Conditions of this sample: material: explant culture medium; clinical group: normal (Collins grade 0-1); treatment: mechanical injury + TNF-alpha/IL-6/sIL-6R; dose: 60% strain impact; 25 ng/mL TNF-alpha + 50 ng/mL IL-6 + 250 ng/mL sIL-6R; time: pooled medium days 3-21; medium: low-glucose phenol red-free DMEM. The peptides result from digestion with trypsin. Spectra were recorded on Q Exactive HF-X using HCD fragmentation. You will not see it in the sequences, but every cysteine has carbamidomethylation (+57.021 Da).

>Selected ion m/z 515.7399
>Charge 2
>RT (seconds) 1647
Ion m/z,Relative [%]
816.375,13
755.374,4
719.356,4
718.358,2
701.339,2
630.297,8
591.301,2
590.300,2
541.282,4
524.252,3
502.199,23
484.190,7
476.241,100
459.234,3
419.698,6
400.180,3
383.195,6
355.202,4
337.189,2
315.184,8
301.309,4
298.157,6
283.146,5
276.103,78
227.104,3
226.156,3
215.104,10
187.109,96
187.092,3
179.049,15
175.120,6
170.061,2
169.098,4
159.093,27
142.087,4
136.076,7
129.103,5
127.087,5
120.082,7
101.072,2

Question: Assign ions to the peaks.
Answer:
* 179.049 = y1 +C
* 276.103 = y2 +P
* 502.199 = y4 +PE
* 630.297 = y5 +K
* 816.375 = y6 +W
* 215.104 = b2 +DV
* 755.374 = b6
* 484.190 = y4-H2O
* 400.180 = y6-NH3(2+)
* 187.109 = a2
* 226.156 = internal KP
* 227.104 = internal PE
* 315.184 = internal WK
* 337.189 = internal KPE-H2O
* 355.202 = internal KPE
* 541.282 = internal WKPE
* 159.093 = W immonium

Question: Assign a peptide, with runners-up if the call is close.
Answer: DVWKPEPC [confident, 99%]